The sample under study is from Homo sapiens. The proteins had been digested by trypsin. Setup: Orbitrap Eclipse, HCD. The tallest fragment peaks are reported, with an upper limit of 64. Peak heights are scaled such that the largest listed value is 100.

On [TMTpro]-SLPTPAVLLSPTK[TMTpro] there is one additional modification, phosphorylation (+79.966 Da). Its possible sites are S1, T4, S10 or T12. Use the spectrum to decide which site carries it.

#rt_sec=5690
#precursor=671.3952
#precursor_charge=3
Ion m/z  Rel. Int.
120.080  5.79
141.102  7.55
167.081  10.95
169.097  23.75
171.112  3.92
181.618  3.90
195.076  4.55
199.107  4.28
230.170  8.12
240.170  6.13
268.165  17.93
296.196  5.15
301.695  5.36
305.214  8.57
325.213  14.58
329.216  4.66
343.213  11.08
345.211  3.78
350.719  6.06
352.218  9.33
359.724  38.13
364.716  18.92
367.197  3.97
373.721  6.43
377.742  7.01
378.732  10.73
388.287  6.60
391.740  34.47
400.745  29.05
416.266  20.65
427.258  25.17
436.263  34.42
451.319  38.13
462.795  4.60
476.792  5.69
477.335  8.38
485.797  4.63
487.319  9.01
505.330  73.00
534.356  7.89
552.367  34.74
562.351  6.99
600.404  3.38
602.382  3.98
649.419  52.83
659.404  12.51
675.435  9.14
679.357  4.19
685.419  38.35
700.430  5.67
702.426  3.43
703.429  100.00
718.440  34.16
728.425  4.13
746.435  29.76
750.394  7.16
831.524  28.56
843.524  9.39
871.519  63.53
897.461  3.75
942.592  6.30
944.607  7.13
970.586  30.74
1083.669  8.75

The evidence from y3++ at 325.213, y2+ at 552.367 and y3+ at 649.419 fits S10 and not T12. The assignment to S10 agrees with b4+ at 703.429, b6+ at 871.519 and b7+ at 970.586, while the assignment to T4 does not. What is seen for b2+ at 505.330, b4+ at 703.429 and b6+ at 871.519 fits S10 and does not fit S1. The peptide is [TMTpro]-SLPTPAVLLS[Phospho]PTK[TMTpro]; the site is S10.

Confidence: near certain, 99%
Identified fragments:
451.319,y1+
552.367,y2+
649.419,y3+
325.213,y3++
505.330,b2+
602.382,b3+
703.429,b4+
871.519,b6+
970.586,b7+
1083.669,b8+
534.356,y2-H2O+
718.440,y4-H3PO4+
359.724,y4-H3PO4++
831.524,y5-H3PO4+
416.266,y5-H3PO4++
944.607,y6-H3PO4+
487.319,b2-H2O+
685.419,b4-H2O+
477.335,a2+
675.435,a4+
843.524,a6+
942.592,a7+
141.102,PA-CO internal
169.097,PA internal
171.112,AV internal
199.107,PT internal
268.165,PAV internal
367.197,PTPA internal
305.214,cleaved tag